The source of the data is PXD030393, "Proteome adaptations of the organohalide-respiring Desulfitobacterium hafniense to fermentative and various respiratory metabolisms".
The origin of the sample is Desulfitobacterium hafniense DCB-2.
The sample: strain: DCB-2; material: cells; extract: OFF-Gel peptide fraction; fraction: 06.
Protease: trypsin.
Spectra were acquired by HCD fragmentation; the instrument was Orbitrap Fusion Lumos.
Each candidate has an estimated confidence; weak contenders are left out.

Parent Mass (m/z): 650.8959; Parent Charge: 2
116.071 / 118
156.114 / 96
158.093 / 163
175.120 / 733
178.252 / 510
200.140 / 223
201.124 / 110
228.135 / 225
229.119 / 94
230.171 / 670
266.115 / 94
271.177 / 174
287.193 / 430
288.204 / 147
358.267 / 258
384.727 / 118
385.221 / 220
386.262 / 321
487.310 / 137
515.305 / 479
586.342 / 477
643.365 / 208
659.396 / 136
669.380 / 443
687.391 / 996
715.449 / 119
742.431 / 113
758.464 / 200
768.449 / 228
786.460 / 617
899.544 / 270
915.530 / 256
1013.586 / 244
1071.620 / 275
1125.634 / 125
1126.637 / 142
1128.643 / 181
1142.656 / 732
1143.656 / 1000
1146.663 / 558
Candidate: [TMT6plex]-GVEATVINLR
How sure: firm
Close rivals: -
Formula: C54[13C]4H102N15[15N]O17; Mass error: +4.5 ppm; Explained intensity: 66%; Backbone bonds with an ion: 9 of 9; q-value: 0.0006; Organism: Desulfitobacterium hafniense; Measured neutral mass: 1299.777 Da; Residues the ladder does not order: none
Assignments: {"y1": 175.120, "y2": 288.204, "y6": 715.449, "y8": 915.530, "b1": 287.193, "b2": 386.262, "b3": 515.305, "b4": 586.342, "b5": 687.391, "b6": 786.460, "b7": 899.544, "b8": 1013.586, "y1-NH3": 158.093, "y2-NH3": 271.177, "y3-NH3": 385.221, "b5-H2O": 669.380, "b6-H2O": 768.449, "a2": 358.267, "a3": 487.310, "a5": 659.396, "a6": 758.464, "int(IN-CO)": 200.140, "int(TV)": 201.124, "int(IN)": 228.135, "int(VE)": 229.119, "cleaved tag": 230.171}